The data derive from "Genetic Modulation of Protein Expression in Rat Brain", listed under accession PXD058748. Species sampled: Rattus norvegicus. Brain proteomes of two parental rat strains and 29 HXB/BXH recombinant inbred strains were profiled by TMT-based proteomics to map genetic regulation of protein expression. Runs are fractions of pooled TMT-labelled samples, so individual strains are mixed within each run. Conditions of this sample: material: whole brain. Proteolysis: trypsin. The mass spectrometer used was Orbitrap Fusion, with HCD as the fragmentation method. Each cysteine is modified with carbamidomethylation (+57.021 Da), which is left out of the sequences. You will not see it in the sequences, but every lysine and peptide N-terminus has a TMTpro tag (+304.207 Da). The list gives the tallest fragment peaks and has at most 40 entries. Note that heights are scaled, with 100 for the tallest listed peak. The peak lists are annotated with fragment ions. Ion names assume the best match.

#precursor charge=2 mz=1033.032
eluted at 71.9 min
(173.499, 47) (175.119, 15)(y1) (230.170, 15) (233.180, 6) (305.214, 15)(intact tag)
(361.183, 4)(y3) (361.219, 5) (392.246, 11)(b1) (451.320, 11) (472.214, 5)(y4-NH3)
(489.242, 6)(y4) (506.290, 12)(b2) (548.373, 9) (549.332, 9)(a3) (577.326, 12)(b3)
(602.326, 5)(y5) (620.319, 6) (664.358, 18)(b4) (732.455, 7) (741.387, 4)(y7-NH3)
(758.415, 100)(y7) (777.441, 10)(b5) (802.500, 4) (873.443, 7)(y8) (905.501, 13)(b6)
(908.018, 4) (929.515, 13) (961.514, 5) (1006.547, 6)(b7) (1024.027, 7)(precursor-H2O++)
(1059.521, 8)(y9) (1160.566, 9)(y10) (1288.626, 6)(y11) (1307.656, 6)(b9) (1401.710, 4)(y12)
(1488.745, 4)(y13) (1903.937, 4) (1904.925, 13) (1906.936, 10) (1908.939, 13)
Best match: SNASIQTWDGVLQGER
Conf.: very high, 99%
Alternatives: none close
Mods: only the fixed ones | Theoretical neutral mass: 2064.0561 Da | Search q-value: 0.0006 | Protein: Double-stranded RNA-specific editase 1 (Adarb1, P51400) | Location: 505-520 | Organism: Rattus norvegicus | Residues whose order the peaks leave open: G10-V11, G14-E15